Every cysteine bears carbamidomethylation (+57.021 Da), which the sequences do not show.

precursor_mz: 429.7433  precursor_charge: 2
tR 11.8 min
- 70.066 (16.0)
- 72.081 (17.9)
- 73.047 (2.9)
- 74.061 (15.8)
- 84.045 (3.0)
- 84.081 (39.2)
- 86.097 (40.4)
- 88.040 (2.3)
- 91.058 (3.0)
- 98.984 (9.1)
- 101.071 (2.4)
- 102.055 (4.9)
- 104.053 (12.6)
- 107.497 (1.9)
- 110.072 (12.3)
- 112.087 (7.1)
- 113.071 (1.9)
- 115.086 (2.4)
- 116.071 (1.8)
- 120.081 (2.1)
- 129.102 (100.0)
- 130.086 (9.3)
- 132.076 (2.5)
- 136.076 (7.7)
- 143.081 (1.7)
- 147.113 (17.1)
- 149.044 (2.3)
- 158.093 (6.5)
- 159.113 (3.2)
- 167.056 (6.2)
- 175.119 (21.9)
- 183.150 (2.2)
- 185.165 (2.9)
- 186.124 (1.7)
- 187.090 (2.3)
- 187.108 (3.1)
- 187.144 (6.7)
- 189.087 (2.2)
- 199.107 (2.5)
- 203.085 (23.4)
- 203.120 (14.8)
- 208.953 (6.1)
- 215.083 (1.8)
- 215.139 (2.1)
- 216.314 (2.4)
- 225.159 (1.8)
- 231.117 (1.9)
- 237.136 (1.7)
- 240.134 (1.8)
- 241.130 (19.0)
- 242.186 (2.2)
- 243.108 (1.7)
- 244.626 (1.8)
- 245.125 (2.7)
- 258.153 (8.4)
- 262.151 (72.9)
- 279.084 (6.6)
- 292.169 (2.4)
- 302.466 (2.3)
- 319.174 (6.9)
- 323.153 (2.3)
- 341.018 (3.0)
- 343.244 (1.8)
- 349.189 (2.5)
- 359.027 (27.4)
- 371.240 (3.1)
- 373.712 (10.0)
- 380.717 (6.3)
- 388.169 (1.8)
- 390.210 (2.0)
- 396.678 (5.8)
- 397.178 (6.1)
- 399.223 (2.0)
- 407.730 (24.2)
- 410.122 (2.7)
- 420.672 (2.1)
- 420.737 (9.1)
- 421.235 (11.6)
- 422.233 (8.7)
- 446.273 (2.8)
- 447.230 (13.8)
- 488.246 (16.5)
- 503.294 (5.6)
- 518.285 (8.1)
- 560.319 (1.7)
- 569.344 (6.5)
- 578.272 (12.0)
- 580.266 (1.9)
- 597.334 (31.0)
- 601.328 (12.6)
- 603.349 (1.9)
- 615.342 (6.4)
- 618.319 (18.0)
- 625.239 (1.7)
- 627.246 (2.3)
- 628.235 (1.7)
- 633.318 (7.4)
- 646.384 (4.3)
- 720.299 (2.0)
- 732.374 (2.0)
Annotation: immonium P = 70.07 | a1 = 74.06 | immonium E-H2O = 84.05 | immonium L/I = 86.10 | immonium E = 102.06 | immonium R-NH3 = 112.09 | y1-NH3 = 158.09 | y1 = 175.12 | b2-NH3 = 241.13 | y4²⁺ = 244.63 | y2-NH3 = 245.13 | b2 = 258.15 | y2 = 262.15 | a3 = 343.24 | b3 = 371.24 | parent-H2O²⁺ = 420.74 | parent-NH3²⁺ = 421.24 | y4 = 488.25 | b5 = 597.33 | y5 = 601.33
Matches: {"TRLPESR": "strong, 90%"}
PTMs: none
Calculated mass: 857.4719 Da
Precursor error: +0.2 ppm
Explained intensity: 35%
Backbone bonds with an ion: 4 of 6
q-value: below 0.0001
Observed mass: 857.472 Da
Stretches of unproven order: T1-R2, P4-E5
Probably mixed in: M[Oxidation]MMQSGR/2 at m/z 428.68, with b2 = 279.08 | y3 = 319.17 | b3 = 410.12 | y4 = 447.23 | y5 = 578.27

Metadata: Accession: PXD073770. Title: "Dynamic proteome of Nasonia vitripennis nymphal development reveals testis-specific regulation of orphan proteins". The biological source of the sample is Nasonia vitripennis. Digestion protease: trypsin. Acquisition was done on Q Exactive HF.